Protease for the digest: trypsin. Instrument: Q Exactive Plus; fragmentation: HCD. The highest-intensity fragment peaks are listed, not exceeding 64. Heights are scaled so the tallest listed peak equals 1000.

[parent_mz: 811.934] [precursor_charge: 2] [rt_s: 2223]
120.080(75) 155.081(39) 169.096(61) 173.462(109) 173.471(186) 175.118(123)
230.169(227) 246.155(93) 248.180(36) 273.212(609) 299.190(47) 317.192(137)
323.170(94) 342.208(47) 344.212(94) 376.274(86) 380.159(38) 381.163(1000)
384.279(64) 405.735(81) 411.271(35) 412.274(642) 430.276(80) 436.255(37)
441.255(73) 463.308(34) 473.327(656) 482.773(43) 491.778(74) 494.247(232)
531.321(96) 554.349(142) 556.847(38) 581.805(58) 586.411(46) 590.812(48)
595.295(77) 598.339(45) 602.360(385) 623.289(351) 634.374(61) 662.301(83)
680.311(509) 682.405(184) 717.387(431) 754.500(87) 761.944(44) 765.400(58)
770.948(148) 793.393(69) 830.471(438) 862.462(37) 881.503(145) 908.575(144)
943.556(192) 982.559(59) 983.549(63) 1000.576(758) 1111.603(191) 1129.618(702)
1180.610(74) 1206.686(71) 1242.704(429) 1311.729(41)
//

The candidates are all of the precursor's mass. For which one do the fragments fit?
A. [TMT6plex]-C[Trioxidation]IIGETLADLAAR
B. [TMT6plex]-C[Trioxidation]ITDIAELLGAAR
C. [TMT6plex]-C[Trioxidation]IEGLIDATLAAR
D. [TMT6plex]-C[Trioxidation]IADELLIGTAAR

[TMT6plex]-C[Trioxidation]IEGLIDATLAAR, option C. The b and y ions that match come to 10 for A, 8 for B, 17 for C and 9 for D.

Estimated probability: 90%
Interpreted peaks:
ion	m/z
y1	175.118
whole tag	230.169
y2	246.155
y3	317.192
b1	381.163
y4	430.276
b2	494.247
y5	531.321
a3	595.295
y6	602.360
b3	623.289
b4-18	662.301
b4	680.311
y7	717.387
a5	765.400
b5	793.393
y8	830.471
y9	943.556
y10-18	982.559
y10-17	983.549
y10	1000.576
y11-18	1111.603
y11	1129.618
y12	1242.704